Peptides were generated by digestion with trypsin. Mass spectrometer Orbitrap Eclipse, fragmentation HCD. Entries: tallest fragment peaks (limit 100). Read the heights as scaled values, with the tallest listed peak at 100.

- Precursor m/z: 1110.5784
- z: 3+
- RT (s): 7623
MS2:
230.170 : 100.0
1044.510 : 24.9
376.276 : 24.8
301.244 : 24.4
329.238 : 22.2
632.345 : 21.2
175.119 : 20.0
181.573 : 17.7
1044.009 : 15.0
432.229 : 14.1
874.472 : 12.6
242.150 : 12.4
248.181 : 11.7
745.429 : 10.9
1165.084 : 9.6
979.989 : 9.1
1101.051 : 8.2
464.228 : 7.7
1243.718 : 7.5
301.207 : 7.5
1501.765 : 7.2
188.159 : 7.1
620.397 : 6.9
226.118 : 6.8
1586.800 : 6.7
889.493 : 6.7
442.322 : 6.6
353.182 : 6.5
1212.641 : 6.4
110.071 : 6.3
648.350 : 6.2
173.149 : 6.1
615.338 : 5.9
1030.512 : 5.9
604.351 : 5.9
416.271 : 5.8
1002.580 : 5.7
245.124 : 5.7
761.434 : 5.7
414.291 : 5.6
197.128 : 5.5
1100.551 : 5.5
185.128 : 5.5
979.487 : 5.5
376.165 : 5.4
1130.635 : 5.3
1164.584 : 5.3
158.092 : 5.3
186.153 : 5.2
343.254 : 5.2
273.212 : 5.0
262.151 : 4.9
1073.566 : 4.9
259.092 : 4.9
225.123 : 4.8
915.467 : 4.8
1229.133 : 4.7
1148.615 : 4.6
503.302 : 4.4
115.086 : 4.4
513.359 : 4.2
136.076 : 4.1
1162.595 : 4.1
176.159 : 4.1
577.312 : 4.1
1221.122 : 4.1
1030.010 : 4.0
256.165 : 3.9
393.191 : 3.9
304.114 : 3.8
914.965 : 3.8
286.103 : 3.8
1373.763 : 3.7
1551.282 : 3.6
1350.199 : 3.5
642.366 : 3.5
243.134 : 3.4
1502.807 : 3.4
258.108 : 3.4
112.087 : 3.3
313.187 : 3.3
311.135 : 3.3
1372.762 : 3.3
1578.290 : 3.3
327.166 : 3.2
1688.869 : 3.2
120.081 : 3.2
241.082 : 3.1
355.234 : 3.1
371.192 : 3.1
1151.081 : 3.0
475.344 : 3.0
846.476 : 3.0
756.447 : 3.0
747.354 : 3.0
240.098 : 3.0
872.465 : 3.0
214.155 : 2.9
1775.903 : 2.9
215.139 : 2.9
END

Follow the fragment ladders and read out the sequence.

A precursor at m/z 1110.5784 with charge 3+ means a neutral mass of 3328.713 Da.

y ions in order from the C-terminus, measured from water plus a proton (19.018):
y1 175.119: +156.101 = R
y2 262.151: +87.032 = S
y3 393.191: +131.040 = M
y4 464.228: +71.037 = A
y5 577.312: +113.084 = L/I
y6 648.350: +71.038 = A
y7 761.434: +113.084 = L/I
y8 889.493: +128.059 = Q
y9 1002.580: +113.087 = L/I
y10 1130.635: +128.055 = Q
y11 1243.718: +113.083 = L/I
y12 1372.762: +129.044 = E
Last y ion to MH+: 1956.96 = an unresolved gap

With a proton (1.007) as the starting point, the b ladder from the N-terminus reads:
b1 329.238: +328.231 = V with the terminal +229.16
b2 416.271: +87.033 = S
b3 503.302: +87.031 = S
b4 632.345: +129.043 = E
b5 745.429: +113.084 = L/I
b6 874.472: +129.043 = E
b8 1073.566: +199.094 = a gap that could be A + Q

Across the two ladders, b 1073.566 to the complement of y 1372.762: 884.40 = an unresolved gap

Partial sequence: (tmt)-VSSELE<gap 199.094><gap 884.40>ELQLQLALAMSR. Leu and Ile weigh the same, so both are written L.

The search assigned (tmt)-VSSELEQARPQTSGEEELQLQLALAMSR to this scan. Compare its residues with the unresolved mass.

QA accounts for the 199.094 gap (calc. 199.096).
RPQTSGEE accounts for the 884.40 gap (calc. 884.399).
The whole peptide comes to 3328.714 Da, against 3328.713 measured.

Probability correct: 0.99
Assignments: 230.170 is whole tag, 1044.510 is b17(2+) M+1, 301.244 is a1, 329.238 is b1, 632.345 is b4, 175.119 is y1, 1044.009 is b17(2+), 874.472 is b6, 745.429 is b5, 1165.084 is b19(2+) M+1, 979.989 is b16(2+) M+1, 1101.051 is b18(2+) M+1, 464.228 is y4, 1243.718 is y11, 889.493 is y8, 353.182 is internal LEQ-18, 1212.641 is b9-17, 648.350 is y6, 615.338 is b9(2+), 604.351 is a4, 416.271 is b2, 1002.580 is y9, 245.124 is y2-17, 761.434 is y7, 1100.551 is b18(2+), 979.487 is b16(2+), 376.165 is y3-17, 1130.635 is y10, 1164.584 is b19(2+), 158.092 is y1-17, 262.151 is y2, 1073.566 is b8, 915.467 is b15(2+) M+1, 503.302 is b3, 577.312 is y5, 1221.122 is b20(2+), 256.165 is internal ALA, 393.191 is y3, 304.114 is internal SSE, 914.965 is b15(2+), 286.103 is internal SSE-18, 1373.763 is y12 M+1, 112.087 is Imm-R-17, 313.187 is internal QLA, 1372.762 is y12, 327.166 is internal PQT, 355.234 is internal LQL, 371.192 is internal LEQ, 846.476 is a6, 872.465 is y8-17